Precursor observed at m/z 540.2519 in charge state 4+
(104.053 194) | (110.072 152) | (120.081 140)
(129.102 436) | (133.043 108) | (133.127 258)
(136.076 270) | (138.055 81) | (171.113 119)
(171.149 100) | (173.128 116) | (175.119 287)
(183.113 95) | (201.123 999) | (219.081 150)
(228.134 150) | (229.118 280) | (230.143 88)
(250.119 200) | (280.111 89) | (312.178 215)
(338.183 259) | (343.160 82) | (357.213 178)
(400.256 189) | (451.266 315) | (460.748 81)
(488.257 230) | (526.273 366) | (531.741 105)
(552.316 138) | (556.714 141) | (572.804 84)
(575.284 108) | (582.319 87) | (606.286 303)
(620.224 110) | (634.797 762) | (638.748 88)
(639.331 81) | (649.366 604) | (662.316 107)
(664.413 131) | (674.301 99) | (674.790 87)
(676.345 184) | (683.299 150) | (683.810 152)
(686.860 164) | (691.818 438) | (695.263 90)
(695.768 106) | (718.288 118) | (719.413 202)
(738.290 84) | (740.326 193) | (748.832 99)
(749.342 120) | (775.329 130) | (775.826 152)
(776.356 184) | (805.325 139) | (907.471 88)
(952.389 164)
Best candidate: KIDMSSNNGC[Carbamidomethyl]MRDPTLYR
How sure: secure, 99%
Modified residues: carbamidomethylation on C10
Formula: C87H144N28O30S3
Precursor mass error: +0.9 ppm
Cleavages seen: 14 of 17
Taxon: Homo sapiens
Residues the ladder does not order: K1-D3, R12-D13
Assigned peaks: 104.053: imm(M); 133.043: imm(C(cam)); 136.076: imm(Y); 175.119: y1; 201.123: int(ID-CO); 219.081: int(MS); 229.118: int(ID); 338.183: y2; 357.213: b3; 451.266: y3; 460.748: y7++; 488.257: b4; 526.273: y8++; 552.316: y4; 575.284: b5; 606.286: y9++; 634.797: y10++; 649.366: y5; 662.316: b6; 683.299: y11-NH3++; 691.818: y11++; 740.326: y12-NH3++; 748.832: y12++; 776.356: b7

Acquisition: The sample is from Homo sapiens. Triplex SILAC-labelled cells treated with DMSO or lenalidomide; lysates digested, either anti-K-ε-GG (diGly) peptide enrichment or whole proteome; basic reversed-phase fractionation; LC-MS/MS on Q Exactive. Experimental condition: extract: whole proteome; method: triplex SILAC (light/medium/heavy), basic reversed-phase fractionation, Q Exactive; silac mix: light DMSO, medium lenalidomide 1 uM, heavy lenalidomide 10 uM; fraction: 01. Peptide fragmentation: HCD.